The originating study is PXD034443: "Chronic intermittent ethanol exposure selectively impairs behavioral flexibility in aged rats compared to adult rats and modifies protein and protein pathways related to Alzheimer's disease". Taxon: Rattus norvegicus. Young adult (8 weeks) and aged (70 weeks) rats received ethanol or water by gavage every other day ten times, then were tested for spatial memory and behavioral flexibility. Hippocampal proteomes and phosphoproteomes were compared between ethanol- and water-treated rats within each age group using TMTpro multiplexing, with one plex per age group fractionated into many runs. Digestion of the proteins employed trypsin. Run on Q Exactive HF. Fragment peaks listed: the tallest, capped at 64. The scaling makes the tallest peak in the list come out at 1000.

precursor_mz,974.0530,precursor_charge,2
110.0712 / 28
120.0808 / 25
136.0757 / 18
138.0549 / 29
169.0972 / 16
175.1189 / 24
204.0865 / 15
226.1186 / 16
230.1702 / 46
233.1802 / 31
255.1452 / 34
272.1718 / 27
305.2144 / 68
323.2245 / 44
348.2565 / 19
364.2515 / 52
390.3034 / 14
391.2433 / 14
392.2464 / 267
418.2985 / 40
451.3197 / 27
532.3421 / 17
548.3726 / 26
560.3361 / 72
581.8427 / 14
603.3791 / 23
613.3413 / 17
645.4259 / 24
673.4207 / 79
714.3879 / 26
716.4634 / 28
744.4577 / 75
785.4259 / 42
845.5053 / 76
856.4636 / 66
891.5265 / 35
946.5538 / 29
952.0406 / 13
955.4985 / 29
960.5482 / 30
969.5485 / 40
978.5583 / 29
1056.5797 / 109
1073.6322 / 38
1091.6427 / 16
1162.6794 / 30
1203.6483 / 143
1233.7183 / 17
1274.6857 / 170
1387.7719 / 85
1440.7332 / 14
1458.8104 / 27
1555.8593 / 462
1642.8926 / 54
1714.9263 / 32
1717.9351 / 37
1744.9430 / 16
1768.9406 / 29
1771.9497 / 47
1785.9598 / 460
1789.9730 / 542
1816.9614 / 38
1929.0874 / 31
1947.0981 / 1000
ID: [+304.2071]-SPALAFSLAATAQAAPR
Match probability: 99%
Not ruled out: none
Modifications: a TMTpro tag on the N-terminus
Elemental formula: C81[13C]7H144N22[15N]2O25
Precursor error: +0.2 ppm
Matched intensity: 63%
Bonds covered: 13 of 16
Observed mass: 1946.091 Da
Order taken from the database: A12-A15
What each peak is:
175.1189 y1
272.1718 y2
613.3413 y6
714.3879 y7
785.4259 y8
856.4636 y9
969.5485 y10
1056.5797 y11
1203.6483 y12
1274.6857 y13
1387.7719 y14
1458.8104 y15
1555.8593 y16
392.2464 b1
560.3361 b3
673.4207 b4
744.4577 b5
891.5265 b6
978.5583 b7
1091.6427 b8
1162.6794 b9
1233.7183 b10
255.1452 y2-NH3
960.5482 b7-H2O
1073.6322 b8-H2O
364.2515 a1
532.3421 a3
645.4259 a4
716.4634 a5
1947.0981 precursor
169.0972 int PA
120.0808 immonium F
305.2144 tag ion